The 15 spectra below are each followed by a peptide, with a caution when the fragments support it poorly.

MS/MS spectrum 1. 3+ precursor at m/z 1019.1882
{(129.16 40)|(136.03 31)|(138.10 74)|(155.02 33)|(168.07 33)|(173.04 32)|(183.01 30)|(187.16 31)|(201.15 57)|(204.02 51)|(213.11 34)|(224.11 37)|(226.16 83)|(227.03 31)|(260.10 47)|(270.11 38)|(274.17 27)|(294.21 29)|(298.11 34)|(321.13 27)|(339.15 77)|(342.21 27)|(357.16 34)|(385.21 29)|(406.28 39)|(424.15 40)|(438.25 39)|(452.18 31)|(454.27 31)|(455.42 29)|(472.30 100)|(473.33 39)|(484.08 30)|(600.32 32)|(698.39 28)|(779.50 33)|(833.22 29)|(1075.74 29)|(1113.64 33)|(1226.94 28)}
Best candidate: no reliable match

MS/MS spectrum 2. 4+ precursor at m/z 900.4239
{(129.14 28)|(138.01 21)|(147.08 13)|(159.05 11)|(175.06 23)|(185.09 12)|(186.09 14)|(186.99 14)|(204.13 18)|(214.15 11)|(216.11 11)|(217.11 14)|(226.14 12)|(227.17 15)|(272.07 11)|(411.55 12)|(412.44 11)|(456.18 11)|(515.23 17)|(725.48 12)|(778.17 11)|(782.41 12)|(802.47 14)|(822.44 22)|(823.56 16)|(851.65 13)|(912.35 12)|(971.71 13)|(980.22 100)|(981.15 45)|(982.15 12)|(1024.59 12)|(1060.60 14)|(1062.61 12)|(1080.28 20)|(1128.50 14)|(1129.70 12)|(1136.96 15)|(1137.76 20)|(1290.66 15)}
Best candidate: unassigned

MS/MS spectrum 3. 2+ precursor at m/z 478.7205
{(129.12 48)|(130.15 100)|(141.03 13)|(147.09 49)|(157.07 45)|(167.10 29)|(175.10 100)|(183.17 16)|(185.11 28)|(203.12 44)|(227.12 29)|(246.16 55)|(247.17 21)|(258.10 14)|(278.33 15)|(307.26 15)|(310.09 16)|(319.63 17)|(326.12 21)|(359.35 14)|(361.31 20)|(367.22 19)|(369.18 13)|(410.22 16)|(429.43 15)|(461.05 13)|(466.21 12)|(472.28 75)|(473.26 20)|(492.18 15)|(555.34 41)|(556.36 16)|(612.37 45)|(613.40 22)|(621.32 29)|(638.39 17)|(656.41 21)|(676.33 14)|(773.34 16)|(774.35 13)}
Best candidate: TTTT[+79.9663]PEVK
Conf.: strong, 95%
Alternative assignments: none
Annotated peaks:
y1-H2O 129.12
y1 147.09
a2 175.10
b2-H2O 185.11
b2 203.12
y2 246.16
y5-H3PO4 2+ 278.33
y4 472.28
y4 isotope 473.26
y5-H3PO4 555.34
y5-H3PO4 isotope 556.36
y6-H3PO4 656.41

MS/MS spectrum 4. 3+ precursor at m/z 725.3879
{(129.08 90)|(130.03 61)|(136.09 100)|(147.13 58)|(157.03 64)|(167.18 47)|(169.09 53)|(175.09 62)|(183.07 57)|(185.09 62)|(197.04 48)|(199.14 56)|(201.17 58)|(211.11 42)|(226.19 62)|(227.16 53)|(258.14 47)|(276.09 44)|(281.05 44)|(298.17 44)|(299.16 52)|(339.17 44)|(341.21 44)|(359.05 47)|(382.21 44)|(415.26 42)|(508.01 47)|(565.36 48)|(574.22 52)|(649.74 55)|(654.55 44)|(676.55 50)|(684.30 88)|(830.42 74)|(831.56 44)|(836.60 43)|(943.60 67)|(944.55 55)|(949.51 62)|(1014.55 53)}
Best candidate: no peptide assigned

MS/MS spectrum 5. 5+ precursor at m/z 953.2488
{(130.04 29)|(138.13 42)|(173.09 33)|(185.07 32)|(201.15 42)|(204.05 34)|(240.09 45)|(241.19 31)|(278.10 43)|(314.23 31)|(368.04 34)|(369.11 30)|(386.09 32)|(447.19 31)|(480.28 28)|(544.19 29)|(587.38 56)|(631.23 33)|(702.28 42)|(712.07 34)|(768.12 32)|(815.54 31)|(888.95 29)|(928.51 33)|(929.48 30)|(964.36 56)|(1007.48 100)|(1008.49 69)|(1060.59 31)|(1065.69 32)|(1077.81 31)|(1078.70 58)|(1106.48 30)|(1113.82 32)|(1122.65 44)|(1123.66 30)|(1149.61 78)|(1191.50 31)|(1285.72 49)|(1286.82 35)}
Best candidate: unknown

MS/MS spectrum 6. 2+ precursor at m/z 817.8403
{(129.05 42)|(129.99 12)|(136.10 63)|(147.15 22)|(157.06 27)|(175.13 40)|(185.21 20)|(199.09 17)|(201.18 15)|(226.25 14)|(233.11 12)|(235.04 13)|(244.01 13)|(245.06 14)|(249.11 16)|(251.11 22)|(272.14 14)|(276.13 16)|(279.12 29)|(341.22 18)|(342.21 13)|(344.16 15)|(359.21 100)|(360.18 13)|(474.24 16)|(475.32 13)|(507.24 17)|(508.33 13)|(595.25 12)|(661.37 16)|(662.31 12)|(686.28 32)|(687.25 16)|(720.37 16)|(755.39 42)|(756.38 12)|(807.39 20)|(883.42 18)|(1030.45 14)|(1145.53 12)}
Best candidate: YDLDFKS[+79.9663]PDDPSR
Conf.: very strong, 99%
Alternative assignments: none
Annotated peaks:
y1-H2O 157.06
y1 175.13
y2-NH3 245.06
a2 251.11
b2 279.12
y3-H2O 341.22
y3 359.21
y3 isotope 360.18
y4 474.24
b4 507.24
y6 686.28
y6 isotope 687.25
y7-H3PO4 755.39
y7-H3PO4 isotope 756.38
y8-H3PO4 883.42
y9-H3PO4 1030.45
y10-H3PO4 1145.53

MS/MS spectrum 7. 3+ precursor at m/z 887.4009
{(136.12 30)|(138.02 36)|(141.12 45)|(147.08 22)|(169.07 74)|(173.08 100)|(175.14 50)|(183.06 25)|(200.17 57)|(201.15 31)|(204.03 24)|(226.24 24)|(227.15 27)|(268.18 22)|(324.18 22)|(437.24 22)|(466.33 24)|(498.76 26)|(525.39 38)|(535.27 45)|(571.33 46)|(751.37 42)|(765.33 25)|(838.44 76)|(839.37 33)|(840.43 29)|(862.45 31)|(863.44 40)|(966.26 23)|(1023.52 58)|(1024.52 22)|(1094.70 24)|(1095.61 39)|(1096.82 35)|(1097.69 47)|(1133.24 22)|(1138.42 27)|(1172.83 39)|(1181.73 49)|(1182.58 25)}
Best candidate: no reliable match

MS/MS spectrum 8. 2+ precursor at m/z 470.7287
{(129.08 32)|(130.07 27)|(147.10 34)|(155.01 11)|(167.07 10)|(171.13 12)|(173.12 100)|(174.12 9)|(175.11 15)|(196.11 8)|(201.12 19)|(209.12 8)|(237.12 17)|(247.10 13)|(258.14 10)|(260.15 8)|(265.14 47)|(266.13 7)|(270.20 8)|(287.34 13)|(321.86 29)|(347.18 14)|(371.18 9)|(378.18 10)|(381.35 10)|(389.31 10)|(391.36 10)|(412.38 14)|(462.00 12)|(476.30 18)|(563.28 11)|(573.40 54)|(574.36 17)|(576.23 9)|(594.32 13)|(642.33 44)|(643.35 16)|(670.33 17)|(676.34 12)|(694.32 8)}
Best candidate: unassigned

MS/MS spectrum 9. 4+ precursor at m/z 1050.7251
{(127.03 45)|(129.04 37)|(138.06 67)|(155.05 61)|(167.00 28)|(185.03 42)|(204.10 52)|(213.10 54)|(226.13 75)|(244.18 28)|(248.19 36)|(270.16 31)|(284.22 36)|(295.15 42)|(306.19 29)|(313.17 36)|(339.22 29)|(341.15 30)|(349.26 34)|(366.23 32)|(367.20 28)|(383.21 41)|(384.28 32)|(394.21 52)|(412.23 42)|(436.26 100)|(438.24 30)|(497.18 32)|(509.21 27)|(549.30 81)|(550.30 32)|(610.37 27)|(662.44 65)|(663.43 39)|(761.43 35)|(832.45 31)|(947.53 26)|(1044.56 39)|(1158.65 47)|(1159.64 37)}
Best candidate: no reliable match

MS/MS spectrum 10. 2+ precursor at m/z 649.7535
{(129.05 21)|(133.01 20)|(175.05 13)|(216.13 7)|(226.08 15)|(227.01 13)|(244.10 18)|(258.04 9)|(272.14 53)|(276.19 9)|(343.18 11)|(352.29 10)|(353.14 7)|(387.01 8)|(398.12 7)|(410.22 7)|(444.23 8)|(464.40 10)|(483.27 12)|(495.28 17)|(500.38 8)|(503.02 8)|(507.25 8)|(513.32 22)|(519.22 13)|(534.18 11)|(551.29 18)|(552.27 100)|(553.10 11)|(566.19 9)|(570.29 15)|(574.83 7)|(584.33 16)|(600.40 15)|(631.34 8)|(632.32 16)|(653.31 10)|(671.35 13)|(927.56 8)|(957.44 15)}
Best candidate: DQGNDSAS[+79.9663]TAPR
Conf.: strong, 85%
Alternative assignments: DQGNDSAST[+79.9663]APR (very weak, 10%)
Annotated peaks (top candidate):
y1 175.05
a2 216.13
b2-H2O 226.08
b2 244.10
y2 272.14
y3 343.18
a4 387.01
b4-NH3 398.12
y4 444.23
y5-H3PO4 or b5-NH3 513.32
y6-H3PO4 584.33
y7-H3PO4 671.35
y10-H3PO4 957.44

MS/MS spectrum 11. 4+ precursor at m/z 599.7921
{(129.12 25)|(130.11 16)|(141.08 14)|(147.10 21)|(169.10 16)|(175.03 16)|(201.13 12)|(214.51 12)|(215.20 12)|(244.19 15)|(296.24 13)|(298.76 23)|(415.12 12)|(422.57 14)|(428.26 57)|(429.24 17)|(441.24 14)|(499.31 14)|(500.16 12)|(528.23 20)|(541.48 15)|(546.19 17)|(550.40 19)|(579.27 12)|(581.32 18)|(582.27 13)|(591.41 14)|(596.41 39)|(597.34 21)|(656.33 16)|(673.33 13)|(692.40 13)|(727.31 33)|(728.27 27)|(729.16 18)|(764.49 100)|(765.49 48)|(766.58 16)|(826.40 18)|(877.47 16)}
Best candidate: S[+79.9663]PTMEQAVQTASAHLPAPAPVGR
Conf.: strong, 90%
Alternative assignments: none
Annotated peaks:
y1 175.03
y6 2+ 298.76
y4 428.26
y4 isotope 429.24
y5 499.31
b5-H3PO4 528.23
y6-NH3 579.27
y6 596.41
b12 2+ or b6-H3PO4 656.33
y14 2+ 673.33
b7-H3PO4 727.31
y8 764.49
y8 isotope 765.49
b8-H3PO4 826.40
y9 877.47

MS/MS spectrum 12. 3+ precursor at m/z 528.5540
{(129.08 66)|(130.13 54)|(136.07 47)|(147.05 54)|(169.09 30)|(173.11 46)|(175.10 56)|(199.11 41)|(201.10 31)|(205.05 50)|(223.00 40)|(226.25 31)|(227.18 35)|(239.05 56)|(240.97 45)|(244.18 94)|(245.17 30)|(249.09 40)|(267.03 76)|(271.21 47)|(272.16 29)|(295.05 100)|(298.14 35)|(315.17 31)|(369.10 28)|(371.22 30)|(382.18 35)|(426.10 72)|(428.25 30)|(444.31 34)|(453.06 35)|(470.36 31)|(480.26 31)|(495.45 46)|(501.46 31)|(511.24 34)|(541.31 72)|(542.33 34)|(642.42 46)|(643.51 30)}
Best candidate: TAS[+79.9663]EGSEAETPEAPK
Conf.: moderate, 70%
Alternative assignments: TASEGS[+79.9663]EAETPEAPK (very weak, 10%); TASEGSEAET[+79.9663]PEAPK (very weak, 10%); T[+79.9663]ASEGSEAETPEAPK (very weak, 5%)
Annotated peaks (top candidate):
y1-H2O 129.08
y1 147.05
b2 173.11
y2 244.18
y3 315.17
b4-H3PO4 371.22
b5-H3PO4 428.25
y4 444.31
y5 541.31
y5 isotope 542.33
y6 642.42

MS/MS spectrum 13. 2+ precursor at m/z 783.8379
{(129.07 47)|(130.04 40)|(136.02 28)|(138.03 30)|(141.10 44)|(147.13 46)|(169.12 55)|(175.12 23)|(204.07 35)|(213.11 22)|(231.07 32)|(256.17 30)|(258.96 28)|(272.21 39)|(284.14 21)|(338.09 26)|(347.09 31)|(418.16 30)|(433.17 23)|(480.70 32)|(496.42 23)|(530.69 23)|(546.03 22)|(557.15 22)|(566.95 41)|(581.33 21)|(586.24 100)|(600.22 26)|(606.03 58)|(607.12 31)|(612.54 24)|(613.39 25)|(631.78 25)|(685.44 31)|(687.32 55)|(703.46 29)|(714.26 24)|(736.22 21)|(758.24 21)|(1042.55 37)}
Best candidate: EEPAS[+79.9663]GSAATPAAAEK
Conf.: weak, 50%
Alternative assignments: EEPASGS[+79.9663]AATPAAAEK (weak, 45%)
Annotated peaks (top candidate):
y1-H2O 129.07
y1 147.13
a2 231.07
b2 258.96
b3-H2O 338.09
y3 347.09
y4 418.16
y13-H3PO4 2+ 557.15
y6 586.24
y14-H3PO4 2+ or y13 2+ 606.03
y7 687.32
y8 758.24
y12-H3PO4 1042.55

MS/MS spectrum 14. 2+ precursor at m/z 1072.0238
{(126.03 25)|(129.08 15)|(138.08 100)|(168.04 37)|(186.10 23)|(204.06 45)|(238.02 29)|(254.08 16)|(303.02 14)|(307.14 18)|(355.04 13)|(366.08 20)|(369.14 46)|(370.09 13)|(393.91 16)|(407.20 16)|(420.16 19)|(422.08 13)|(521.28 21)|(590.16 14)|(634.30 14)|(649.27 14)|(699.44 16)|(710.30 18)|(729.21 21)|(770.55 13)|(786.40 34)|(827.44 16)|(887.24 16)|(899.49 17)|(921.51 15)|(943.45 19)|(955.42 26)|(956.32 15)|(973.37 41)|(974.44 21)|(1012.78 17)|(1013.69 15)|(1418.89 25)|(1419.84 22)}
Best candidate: not identified

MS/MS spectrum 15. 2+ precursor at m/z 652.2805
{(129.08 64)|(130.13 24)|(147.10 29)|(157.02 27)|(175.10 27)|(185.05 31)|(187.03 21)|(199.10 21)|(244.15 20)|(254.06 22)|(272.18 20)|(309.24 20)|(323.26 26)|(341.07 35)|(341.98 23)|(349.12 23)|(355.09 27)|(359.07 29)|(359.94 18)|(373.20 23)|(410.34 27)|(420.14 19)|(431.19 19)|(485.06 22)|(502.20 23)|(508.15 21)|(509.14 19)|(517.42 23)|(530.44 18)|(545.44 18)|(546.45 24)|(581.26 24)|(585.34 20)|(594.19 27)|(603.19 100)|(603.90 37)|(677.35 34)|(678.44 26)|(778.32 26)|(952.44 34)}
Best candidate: SPS[+79.9663]SSTGSIASSR
Conf.: weak, 50%
Alternative assignments: SPSSS[+79.9663]TGSIASSR (very weak, 25%); SPSS[+79.9663]STGSIASSR (very weak, 15%); S[+79.9663]PSSSTGSIASSR (very weak, 10%)
Annotated peaks (top candidate):
a2 or y1-H2O 157.02
y1 175.10
b2 185.05
y2-H2O 244.15
b3-H3PO4 254.06
b4-H3PO4 341.07
y3 349.12
y4 420.14
b5-H2O 508.15
precursor-H3PO4 2+ 603.19
y7 677.35
y8 778.32
y10 952.44

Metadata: Sample origin: Mus musculus. The instrument used was Orbitrap Fusion Lumos. Fragments were measured at unit resolution, so match them within 0.5 m/z.